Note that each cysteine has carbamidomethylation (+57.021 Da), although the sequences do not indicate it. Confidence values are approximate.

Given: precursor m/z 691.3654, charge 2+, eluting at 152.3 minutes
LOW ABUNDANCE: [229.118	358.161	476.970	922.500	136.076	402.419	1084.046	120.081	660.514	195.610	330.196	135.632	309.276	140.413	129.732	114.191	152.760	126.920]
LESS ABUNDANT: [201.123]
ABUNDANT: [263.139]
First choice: DLEYTLTGLLPF
Confidence: tentative, 45%
Measured neutral mass: 1380.716 Da
Peaks accounted for: 120.081 (imm(F)), 136.076 (imm(Y)), 201.123 (a2), 229.118 (b2), 263.139 (y2), 358.161 (b3)

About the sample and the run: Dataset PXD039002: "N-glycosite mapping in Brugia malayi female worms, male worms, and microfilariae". The sample analysed here came from Brugia malayi. Sample details: material: whole worms; time: adult female; treatment: PNGase F deglycosylation in 18O water; extract: total tryptic peptides (no enrichment). Digestion was done with trypsin. The mass spectrometer used was Q Exactive, with HCD as the fragmentation method.